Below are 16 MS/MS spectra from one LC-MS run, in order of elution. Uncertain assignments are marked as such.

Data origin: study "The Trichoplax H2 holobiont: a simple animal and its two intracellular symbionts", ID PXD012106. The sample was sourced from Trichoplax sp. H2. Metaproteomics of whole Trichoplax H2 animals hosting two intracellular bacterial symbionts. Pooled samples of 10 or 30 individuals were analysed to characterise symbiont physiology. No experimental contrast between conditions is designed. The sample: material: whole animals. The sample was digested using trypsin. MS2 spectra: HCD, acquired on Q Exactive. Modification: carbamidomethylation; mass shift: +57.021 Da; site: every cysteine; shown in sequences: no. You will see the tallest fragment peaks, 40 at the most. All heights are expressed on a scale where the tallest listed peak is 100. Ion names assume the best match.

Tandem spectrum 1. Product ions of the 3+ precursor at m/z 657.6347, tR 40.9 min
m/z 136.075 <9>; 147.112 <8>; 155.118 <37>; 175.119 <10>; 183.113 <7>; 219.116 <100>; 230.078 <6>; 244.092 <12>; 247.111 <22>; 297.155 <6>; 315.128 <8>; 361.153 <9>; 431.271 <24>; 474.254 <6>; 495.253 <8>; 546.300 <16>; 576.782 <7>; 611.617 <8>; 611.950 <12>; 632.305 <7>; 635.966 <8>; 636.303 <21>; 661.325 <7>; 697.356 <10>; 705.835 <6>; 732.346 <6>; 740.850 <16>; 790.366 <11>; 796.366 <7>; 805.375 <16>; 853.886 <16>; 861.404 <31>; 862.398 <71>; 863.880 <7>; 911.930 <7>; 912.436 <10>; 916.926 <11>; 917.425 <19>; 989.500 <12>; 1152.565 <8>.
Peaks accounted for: [(175.12, "y1"), (431.27, "y3"), (546.30, "y4"), (661.33, "y5"), (790.37, "y6"), (861.40, "y7"), (989.50, "y8"), (495.25, "y8 2+"), (1152.57, "y9"), (576.78, "y9 2+"), (740.85, "y12 2+"), (805.38, "y13 2+"), (862.40, "y14 2+"), (911.93, "y15 2+"), (247.11, "b2"), (361.15, "b3"), (632.31, "y10-NH3 2+"), (732.35, "y12-NH3 2+"), (796.37, "y13-H2O 2+"), (853.89, "y14-NH3 2+"), (183.11, "b2-CH4SO"), (297.16, "b3-CH4SO"), (219.12, "a2"), (635.97, "precursor-CH4SO 3+"), (244.09, "int(NE)"), (315.13, "int(NEA)"), (136.08, "imm Y"), (636.30, "precursor-CH4SO 3+ isotope"), (912.44, "y15 2+ isotope")]
Peptide call: M[Oxidation]VNEAEQYKAEDDKQR via the M+1 peak
Assignment confidence: 0.90
Residues the ladder does not order: A5-Q7, K14-Q15

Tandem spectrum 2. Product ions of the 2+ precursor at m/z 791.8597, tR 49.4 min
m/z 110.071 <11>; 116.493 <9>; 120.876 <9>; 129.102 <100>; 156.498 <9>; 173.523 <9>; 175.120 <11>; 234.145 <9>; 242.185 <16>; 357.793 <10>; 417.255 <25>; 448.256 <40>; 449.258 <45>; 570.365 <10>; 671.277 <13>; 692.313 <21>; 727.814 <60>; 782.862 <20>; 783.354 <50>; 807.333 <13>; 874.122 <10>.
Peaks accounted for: [(417.26, "y3"), (692.31, "y5"), (807.33, "y6"), (671.28, "y10 2+"), (727.81, "y11 2+"), (242.19, "b2"), (129.10, "y1-H2O"), (782.86, "precursor-H2O 2+"), (783.35, "precursor-NH3 2+")]
Peptide call: KLEEFEDCDRNK
Assignment confidence: 0.90
Residues the ladder does not order: E3-E6, C8-D9, R10-K12

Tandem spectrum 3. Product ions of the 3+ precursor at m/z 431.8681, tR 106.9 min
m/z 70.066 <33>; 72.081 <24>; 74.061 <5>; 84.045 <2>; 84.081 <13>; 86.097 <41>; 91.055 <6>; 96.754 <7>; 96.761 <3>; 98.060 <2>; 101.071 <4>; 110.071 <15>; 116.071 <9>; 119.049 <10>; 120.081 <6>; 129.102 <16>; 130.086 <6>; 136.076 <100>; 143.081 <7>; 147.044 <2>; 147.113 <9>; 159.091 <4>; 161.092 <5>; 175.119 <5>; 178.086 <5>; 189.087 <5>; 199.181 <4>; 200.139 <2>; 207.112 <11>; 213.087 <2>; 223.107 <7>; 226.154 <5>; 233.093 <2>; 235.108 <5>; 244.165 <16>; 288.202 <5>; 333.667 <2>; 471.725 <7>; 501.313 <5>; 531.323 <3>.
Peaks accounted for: [(147.11, "y1"), (74.06, "y1 2+"), (244.17, "y2"), (471.73, "y7 2+"), (129.10, "y1-H2O"), (130.09, "y1-NH3"), (226.15, "y2-H2O"), (233.09, "b2-H2O"), (223.11, "a2"), (161.09, "int(ST-CO)"), (189.09, "int(ST)"), (213.09, "int(PD)"), (70.07, "imm P"), (84.08, "imm K-NH3"), (110.07, "imm H"), (136.08, "imm Y"), (159.09, "imm W")]
Peptide call: YSTPDHWYPK
Assignment confidence: 0.90
Residues the ladder does not order: Y1-T3, P4-Y8

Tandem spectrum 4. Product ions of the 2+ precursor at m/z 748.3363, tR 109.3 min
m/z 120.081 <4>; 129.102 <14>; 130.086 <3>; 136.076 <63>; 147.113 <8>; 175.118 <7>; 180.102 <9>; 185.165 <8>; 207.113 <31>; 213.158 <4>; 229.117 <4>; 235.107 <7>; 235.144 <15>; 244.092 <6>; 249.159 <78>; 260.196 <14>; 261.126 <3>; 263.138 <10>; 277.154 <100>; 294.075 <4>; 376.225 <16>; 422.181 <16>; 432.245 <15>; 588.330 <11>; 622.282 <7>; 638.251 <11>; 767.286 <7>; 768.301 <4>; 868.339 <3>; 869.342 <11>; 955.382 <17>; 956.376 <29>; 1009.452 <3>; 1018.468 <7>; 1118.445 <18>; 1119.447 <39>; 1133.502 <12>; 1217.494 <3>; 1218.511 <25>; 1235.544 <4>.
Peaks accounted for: [(147.11, "y1"), (260.20, "y2"), (432.25, "y4"), (588.33, "y6"), (1018.47, "y10"), (1133.50, "y11"), (235.11, "b2"), (129.10, "y1-H2O"), (130.09, "y1-NH3"), (622.28, "y12-H2O 2+"), (207.11, "a2"), (120.08, "imm F")]
Peptide call: SFQDSNNDGVGDLK
Assignment confidence: 0.99
Residues the ladder does not order: S1-F2, S5-D8, G9-V10, G11-D12
Another precursor seems to contribute: LYVYSTETDSCR/2 at m/z 747.33, with y1 175.12, b2 277.15, b3 376.23, y3 422.18, y5 638.25, y7 868.34

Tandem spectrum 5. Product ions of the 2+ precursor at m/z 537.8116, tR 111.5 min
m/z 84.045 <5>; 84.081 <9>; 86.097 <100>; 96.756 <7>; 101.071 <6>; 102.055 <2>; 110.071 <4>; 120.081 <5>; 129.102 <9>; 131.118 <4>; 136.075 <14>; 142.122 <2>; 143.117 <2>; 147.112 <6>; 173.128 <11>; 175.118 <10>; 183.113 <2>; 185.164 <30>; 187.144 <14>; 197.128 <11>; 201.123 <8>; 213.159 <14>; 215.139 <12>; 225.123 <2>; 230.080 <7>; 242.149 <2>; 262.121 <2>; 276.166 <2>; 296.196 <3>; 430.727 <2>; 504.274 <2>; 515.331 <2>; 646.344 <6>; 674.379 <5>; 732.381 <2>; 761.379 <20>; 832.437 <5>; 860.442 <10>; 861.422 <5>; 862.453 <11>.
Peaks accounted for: [(175.12, "y1"), (276.17, "y2"), (504.27, "y4"), (674.38, "y6"), (862.45, "y8"), (213.16, "b2"), (296.20, "b3-H2O"), (185.16, "a2"), (187.14, "int(LT-CO)"), (197.13, "int(LT-H2O)"), (215.14, "int(LT)"), (84.05, "imm E-H2O"), (86.10, "imm L/I"), (102.06, "imm E")]
Peptide call: VLTSGIVETR
Assignment confidence: 0.99
Residues the ladder does not order: V1-L2, T3-S4, G5-I6, V7-E8

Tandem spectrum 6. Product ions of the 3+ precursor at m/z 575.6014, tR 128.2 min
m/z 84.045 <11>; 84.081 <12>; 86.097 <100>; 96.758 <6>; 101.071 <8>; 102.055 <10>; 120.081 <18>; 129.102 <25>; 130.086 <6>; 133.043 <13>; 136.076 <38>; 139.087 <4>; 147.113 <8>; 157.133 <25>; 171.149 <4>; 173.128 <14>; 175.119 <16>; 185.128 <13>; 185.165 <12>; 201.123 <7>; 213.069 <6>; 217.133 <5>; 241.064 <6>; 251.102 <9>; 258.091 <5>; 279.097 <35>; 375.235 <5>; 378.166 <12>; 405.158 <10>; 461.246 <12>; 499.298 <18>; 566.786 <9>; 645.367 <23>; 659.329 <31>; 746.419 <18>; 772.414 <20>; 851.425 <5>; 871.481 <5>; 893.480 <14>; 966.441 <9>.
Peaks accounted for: [(175.12, "y1"), (461.25, "y4"), (645.37, "y6"), (84.05, "imm E-H2O"), (84.08, "imm K-NH3"), (86.10, "imm L/I"), (101.07, "imm Q"), (102.06, "imm E")]
Peptide call: SKSWEDAM[Oxidation]EAITGQR
Assignment confidence: 0.60
Another precursor seems to contribute: YDVICPVQR/2 at m/z 575.29, with b2 279.10, b3 378.17, y4 499.30, y5 659.33, y6 772.41, y7 871.48

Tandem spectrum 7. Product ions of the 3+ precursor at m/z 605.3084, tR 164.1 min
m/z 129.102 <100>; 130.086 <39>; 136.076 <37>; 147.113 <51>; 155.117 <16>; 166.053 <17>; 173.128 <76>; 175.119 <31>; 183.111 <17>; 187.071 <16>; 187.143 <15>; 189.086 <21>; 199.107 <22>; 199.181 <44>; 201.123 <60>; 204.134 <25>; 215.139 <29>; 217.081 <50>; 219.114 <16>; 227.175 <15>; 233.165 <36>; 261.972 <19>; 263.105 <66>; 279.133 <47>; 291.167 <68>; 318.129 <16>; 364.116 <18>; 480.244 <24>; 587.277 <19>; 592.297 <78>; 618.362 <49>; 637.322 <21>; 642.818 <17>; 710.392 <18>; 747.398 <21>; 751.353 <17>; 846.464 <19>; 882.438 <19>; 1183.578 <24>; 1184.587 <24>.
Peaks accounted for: [(147.11, "y1"), (710.39, "y6"), (882.44, "y8"), (1183.58, "y11"), (592.30, "y11 2+"), (642.82, "y12 2+"), (201.12, "b2"), (129.10, "y1-H2O"), (130.09, "y1-NH3"), (183.11, "b2-H2O"), (173.13, "a2"), (318.13, "int(TDT)"), (1184.59, "y11 isotope")]
Peptide call: LSITDTPGFGDHVNNVK
Assignment confidence: 0.90
Residues the ladder does not order: L1-S2, I3-D5, P7-F9, G10-D11, H12-V16

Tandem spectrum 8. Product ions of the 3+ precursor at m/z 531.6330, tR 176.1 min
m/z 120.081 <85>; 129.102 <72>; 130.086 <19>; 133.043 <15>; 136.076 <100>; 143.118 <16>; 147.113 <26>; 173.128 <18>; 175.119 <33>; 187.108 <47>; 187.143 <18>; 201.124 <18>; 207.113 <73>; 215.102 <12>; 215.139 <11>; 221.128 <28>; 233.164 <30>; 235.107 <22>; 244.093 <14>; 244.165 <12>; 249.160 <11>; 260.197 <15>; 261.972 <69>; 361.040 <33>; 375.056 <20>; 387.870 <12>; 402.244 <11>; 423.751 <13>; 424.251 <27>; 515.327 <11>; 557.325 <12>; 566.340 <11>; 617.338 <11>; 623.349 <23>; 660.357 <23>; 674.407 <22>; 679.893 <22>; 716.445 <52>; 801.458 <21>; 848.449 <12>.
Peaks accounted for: [(175.12, "y1"), (716.45, "y6"), (623.35, "y11 2+"), (679.89, "y12 2+"), (235.11, "b2"), (557.33, "y10-NH3 2+"), (207.11, "a2"), (120.08, "imm F"), (136.08, "imm Y")]
Peptide call: AYIDQSAKPAIIFR
Assignment confidence: 0.90
Residues the ladder does not order: A1-Y2, D4-K8, P9-F13

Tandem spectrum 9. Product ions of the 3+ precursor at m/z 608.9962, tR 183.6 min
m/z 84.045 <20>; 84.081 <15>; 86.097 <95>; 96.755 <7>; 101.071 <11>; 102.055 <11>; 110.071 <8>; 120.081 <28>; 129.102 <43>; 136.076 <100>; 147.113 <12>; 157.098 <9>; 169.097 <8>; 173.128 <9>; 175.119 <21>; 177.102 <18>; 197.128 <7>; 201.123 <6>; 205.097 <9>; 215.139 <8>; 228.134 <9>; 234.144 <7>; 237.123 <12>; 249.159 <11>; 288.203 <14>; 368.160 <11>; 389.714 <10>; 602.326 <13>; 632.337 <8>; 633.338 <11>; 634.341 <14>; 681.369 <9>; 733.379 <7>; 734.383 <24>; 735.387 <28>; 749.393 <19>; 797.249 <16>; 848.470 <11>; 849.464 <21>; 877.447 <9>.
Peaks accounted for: [(175.12, "y1"), (288.20, "y2"), (602.33, "y5"), (749.39, "y6"), (877.45, "y7"), (681.37, "b7"), (389.71, "b8 2+"), (849.46, "b9"), (84.05, "imm E-H2O"), (86.10, "imm L/I"), (101.07, "imm Q"), (102.06, "imm E"), (120.08, "imm F")]
Peptide call: ADGRPLAPAVQFGQELR
Assignment confidence: 0.99
Residues the ladder does not order: A1-A7, G13-E15

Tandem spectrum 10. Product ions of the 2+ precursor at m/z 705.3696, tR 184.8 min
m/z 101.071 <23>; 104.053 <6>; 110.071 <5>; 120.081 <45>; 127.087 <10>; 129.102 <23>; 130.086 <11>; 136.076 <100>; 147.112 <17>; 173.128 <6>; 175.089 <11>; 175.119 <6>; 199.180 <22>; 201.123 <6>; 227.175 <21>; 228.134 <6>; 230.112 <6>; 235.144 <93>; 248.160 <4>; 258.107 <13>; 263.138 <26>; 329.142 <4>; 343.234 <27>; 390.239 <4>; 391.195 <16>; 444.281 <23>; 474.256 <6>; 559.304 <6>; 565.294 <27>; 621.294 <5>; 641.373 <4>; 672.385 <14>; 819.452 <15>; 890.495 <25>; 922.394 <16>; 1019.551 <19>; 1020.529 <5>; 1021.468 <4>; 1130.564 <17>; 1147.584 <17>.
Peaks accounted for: [(147.11, "y1"), (343.23, "y3"), (444.28, "y4"), (559.30, "y5"), (672.39, "y6"), (819.45, "y7"), (890.50, "y8"), (1019.55, "y9"), (1147.58, "y10"), (263.14, "b2"), (391.20, "b3"), (129.10, "y1-H2O"), (130.09, "y1-NH3"), (1130.56, "y10-NH3"), (565.29, "y10-H2O 2+"), (235.14, "a2"), (228.13, "int(VQ)"), (230.11, "int(QE-CO)"), (258.11, "int(QE)"), (329.14, "int(QEA)"), (101.07, "imm Q"), (120.08, "imm F"), (136.08, "imm Y")]
Peptide call: YVQEAFIDTPVK
Assignment confidence: 0.99
Residues the ladder does not order: Y1-V2, P10-V11

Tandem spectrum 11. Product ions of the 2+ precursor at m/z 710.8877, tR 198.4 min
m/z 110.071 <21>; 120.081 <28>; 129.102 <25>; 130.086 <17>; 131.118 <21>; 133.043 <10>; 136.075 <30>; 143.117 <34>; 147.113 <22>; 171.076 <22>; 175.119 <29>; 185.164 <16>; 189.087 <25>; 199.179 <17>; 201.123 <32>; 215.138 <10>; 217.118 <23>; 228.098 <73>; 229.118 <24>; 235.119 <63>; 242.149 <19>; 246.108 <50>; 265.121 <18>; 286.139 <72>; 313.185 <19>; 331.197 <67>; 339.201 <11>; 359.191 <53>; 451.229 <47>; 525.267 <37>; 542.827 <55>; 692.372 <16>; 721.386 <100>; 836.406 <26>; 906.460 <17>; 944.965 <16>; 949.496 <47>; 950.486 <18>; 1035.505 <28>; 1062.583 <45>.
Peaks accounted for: [(147.11, "y1"), (525.27, "y4"), (721.39, "y6"), (836.41, "y7"), (949.50, "y8"), (1062.58, "y9"), (189.09, "b2"), (246.11, "b3"), (359.19, "b4"), (129.10, "y1-H2O"), (130.09, "y1-NH3"), (171.08, "b2-H2O"), (228.10, "b3-H2O"), (331.20, "a4"), (201.12, "int(LD-CO)"), (229.12, "int(LD)"), (136.08, "imm Y")]
Peptide call: STGIILDPVYNTK
Assignment confidence: 0.99
Residues the ladder does not order: S1-T2, P8-V9, Y10-T12

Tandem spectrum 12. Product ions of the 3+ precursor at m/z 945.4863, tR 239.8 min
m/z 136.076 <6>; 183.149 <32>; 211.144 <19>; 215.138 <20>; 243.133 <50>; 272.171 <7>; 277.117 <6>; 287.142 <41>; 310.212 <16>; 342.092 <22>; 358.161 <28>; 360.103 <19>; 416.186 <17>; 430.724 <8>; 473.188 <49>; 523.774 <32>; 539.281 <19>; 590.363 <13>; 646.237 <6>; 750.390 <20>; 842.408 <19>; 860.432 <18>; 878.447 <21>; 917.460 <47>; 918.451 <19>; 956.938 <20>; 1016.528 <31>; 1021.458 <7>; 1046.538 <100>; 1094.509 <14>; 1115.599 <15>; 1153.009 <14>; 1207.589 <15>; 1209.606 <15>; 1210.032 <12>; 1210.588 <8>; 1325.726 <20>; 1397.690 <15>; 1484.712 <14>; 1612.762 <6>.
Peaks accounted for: [(860.43, "y8"), (430.72, "y8 2+"), (917.46, "y9"), (1016.53, "y10"), (1115.60, "y11"), (1325.73, "y13"), (539.28, "b5"), (878.45, "b8"), (1094.51, "b10"), (1207.59, "b11"), (310.21, "int(PIV)")]
Peptide call: [Gln->pyro-Glu]-QIKDAPQNSEISSQPIVVGPTVDSDVK
Assignment confidence: 0.90
Residues the ladder does not order: Q1-A5, P6-N8, S9-E10, S12-Q14, P15-I16, P20-K27

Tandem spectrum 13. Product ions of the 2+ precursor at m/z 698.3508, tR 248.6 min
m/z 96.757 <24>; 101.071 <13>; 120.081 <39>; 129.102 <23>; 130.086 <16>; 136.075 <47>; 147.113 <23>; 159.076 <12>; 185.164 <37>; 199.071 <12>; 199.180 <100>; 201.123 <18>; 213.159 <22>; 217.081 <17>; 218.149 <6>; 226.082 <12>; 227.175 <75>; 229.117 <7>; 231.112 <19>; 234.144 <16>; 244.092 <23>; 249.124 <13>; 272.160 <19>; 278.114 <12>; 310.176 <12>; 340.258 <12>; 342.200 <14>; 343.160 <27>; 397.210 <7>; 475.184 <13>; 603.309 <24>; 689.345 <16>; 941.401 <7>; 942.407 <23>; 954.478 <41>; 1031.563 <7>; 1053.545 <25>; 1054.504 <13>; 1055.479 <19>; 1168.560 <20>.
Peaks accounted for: [(147.11, "y1"), (234.14, "y2"), (954.48, "y8"), (1053.55, "y9"), (244.09, "b2"), (343.16, "b3"), (129.10, "y1-H2O"), (130.09, "y1-NH3"), (226.08, "b2-H2O"), (101.07, "a1"), (689.35, "precursor-H2O 2+"), (136.08, "imm Y")]
Peptide call: QDVVSYLEEVSK
Assignment confidence: 0.90
Residues the ladder does not order: Q1-D2, S5-V10

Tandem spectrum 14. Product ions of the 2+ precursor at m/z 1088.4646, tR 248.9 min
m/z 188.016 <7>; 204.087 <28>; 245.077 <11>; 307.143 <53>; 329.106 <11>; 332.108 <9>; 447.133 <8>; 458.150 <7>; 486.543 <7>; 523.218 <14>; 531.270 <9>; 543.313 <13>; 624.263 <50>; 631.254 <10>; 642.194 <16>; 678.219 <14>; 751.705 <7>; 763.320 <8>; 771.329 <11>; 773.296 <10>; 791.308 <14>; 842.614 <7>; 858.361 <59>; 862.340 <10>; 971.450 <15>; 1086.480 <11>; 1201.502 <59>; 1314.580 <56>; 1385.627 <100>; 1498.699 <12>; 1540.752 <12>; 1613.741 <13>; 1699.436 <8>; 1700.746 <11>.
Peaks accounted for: [(307.14, "y2"), (523.22, "y4"), (624.26, "y5"), (771.33, "y6"), (858.36, "y7"), (971.45, "y8"), (1086.48, "y9"), (1201.50, "y10"), (1314.58, "y11"), (1385.63, "y12"), (1498.70, "y13"), (1613.74, "y14"), (1700.75, "y15"), (678.22, "b7"), (791.31, "b8"), (862.34, "b9"), (329.11, "b4-H2O"), (458.15, "b5-H2O"), (773.30, "b8-H2O"), (245.08, "int(DE)"), (332.11, "int(SDE)"), (447.13, "int(DESD)")]
Peptide call: GSSDESDIAIDDISFTTDCK
Assignment confidence: 0.99
Residues the ladder does not order: G1-E5, T17-D18, C19-K20

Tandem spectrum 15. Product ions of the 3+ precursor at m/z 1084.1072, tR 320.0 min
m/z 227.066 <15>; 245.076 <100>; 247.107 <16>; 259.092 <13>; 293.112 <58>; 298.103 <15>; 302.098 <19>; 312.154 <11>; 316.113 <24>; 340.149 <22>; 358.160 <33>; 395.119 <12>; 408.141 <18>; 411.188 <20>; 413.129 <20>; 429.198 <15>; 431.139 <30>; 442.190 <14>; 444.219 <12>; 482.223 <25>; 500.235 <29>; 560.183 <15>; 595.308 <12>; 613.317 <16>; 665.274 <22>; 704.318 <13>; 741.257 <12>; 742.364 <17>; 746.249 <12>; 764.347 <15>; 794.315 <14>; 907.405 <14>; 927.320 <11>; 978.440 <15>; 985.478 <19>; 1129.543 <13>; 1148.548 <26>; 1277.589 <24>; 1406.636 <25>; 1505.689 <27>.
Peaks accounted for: [(741.26, "y6"), (927.32, "y8"), (245.08, "b2"), (358.16, "b3"), (429.20, "b4"), (500.24, "b5"), (613.32, "b6"), (742.36, "b7"), (985.48, "b9"), (1148.55, "b10"), (1277.59, "b11"), (1406.64, "b12"), (1505.69, "b13"), (293.11, "y2-H2O"), (408.14, "y3-H2O"), (227.07, "b2-H2O"), (340.15, "b3-H2O"), (411.19, "b4-H2O"), (482.22, "b5-H2O"), (595.31, "b6-H2O"), (259.09, "int(EE)"), (298.10, "int(EGE-H2O)"), (302.10, "int(DEG)"), (316.11, "int(EGE)"), (431.14, "int(DEGE)")]
Peptide call: EDLAALEKDYEEVGTDSVDDEGEEGEDEY
Assignment confidence: 0.90
Residues the ladder does not order: E1-D2, K8-D9, G14-E21, G22-E23, E24-Y29

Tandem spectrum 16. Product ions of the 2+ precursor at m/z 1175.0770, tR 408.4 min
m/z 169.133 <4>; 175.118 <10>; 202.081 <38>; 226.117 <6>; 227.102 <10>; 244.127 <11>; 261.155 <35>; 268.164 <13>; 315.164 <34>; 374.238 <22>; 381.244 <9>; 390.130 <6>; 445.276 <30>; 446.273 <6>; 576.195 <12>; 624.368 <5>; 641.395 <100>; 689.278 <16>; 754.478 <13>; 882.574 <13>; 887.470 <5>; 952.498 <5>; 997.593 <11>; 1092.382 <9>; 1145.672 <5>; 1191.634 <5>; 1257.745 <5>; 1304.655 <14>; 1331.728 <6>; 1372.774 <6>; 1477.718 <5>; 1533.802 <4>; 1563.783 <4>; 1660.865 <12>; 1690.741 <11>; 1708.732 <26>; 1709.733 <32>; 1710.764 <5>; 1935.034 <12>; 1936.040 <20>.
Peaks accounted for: [(261.16, "y2"), (374.24, "y3"), (445.28, "y4"), (641.40, "y6"), (754.48, "y7"), (882.57, "y8"), (997.59, "y9"), (1257.75, "y11"), (1372.77, "y12"), (1660.87, "y14"), (887.47, "y15 2+"), (576.20, "b5"), (689.28, "b6"), (1092.38, "b9"), (1708.73, "b14"), (244.13, "y2-NH3"), (624.37, "y6-NH3"), (1690.74, "b14-H2O"), (268.16, "int(PVA)"), (381.24, "int(IPVA)"), (390.13, "int(MEE)"), (1709.73, "b14 isotope")]
Peptide call: ADMEELCQDLFDKIPVALNK
Assignment confidence: 0.99
Residues the ladder does not order: A1-E5, C7-Q8, L10-F11, P15-V16, N19-K20